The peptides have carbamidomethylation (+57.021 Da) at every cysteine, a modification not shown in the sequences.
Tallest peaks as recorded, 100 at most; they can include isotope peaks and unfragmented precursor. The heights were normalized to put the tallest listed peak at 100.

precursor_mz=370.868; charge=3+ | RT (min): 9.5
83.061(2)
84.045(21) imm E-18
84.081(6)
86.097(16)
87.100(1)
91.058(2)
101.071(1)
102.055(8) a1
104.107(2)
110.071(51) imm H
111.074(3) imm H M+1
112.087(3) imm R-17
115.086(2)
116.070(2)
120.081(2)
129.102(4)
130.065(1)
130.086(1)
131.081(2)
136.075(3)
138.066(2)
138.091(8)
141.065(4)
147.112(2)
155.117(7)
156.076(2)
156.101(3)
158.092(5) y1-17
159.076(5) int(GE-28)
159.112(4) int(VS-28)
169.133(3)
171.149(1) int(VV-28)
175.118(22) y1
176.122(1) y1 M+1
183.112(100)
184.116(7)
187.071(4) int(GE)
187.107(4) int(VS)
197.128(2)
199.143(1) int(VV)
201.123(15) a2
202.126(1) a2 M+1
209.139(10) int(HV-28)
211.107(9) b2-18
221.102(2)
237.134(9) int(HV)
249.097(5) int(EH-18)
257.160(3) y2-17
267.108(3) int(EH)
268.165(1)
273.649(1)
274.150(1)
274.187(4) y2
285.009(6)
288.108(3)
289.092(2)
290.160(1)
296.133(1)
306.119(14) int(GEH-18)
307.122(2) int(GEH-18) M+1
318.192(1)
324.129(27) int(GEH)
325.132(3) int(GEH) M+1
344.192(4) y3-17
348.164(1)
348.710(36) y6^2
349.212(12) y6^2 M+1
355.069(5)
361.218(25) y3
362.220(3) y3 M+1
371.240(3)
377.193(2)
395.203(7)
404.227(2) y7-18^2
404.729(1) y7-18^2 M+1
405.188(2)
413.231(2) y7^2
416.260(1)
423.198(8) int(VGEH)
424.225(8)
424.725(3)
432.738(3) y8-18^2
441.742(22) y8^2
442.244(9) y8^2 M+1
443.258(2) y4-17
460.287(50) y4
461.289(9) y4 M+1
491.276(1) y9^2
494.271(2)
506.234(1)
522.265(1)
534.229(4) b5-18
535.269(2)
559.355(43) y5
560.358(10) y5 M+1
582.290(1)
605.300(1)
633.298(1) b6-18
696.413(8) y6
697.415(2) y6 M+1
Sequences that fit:
1. EVGEHVVSVR | confident, 99%
PTMs: none; Formula: C47H79N15O16; Theoretical neutral mass: 1109.5829 Da; Share of listed intensity explained: 67%; Backbone bonds with an ion: 9 of 9; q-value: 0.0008; From protein: Filamin-C (Flnc, Q8VHX6); Protein's organism: Mus musculus; Order not fixed by the main ion series: none

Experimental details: Taxonomy: Mus musculus. Sample details: treatment: anti-MCCA antibody pull-down. Digestion: trypsin. Acquisition: HCD on Q Exactive.